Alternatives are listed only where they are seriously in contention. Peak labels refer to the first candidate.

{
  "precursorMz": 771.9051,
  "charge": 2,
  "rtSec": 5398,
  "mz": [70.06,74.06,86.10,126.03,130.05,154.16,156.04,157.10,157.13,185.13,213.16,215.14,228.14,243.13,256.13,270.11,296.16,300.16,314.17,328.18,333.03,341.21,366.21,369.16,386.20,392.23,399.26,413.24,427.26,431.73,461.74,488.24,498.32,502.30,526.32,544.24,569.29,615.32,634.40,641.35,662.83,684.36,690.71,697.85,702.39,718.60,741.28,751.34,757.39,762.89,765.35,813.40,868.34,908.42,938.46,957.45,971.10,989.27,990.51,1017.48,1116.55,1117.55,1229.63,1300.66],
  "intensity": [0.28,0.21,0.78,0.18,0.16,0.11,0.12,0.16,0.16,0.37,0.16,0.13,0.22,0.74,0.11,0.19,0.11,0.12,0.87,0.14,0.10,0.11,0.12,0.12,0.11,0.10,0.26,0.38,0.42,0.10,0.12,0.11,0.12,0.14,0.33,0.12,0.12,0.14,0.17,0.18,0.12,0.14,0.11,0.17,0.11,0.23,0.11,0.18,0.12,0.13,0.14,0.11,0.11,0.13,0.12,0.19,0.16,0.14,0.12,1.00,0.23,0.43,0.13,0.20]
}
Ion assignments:
  502.30 y4
  1017.48 y9
  1116.55 y10 +V
  1229.63 y11 +L
  615.32 y11(2+)
  1300.66 y12 +A
  243.13 b2 +LE
  314.17 b3 +A
  427.26 b4 +L
  526.32 b5 +V
  641.35 b6 +D
  386.20 y3-NH3
  684.36 y6-H2O
  296.16 b3-H2O
  215.14 a2
  399.26 a4
  498.32 a5
  762.89 precursor-H2O(2+)
  157.13 internal AL-CO
  185.13 internal AL
  213.16 internal LV
  328.18 internal LVD
  413.24 internal EALV
  86.10 L/I immonium
Putative peptide: LEALVDEAAEVLDR
Estimated probability: 0.99
Modified residues: none
Chemical formula: C66H111N17O25
Monoisotopic mass: 1541.7937 Da
Precursor mass error: +1.3 ppm
Matched intensity: 55%
Bonds covered: 6 of 13
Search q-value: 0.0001
Organism: Haloferax mediterranei
Precursor neutral mass: 1541.796 Da
Residues the ladder does not order: L1-E2, E7-E10, V11-R14

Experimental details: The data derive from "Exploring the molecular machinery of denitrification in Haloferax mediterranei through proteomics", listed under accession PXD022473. Species of origin: Haloferax mediterranei ATCC 33500. The sample: strain: R-4 (ATCC 33500); material: membrane fraction (detergent micelles); genotype: wild type; treatment: anaerobic with 50 mM nitrate (denitrifying); time: 6 days anaerobic incubation; medium: 20% salt water with 0.5% yeast extract; extract: Triton X-100 solubilised membrane proteins; method: reversed-phase peptide LC, positive ESI QTOF, Auto MS/MS. Cleavage enzyme: trypsin. Precursor fragmentation: CID.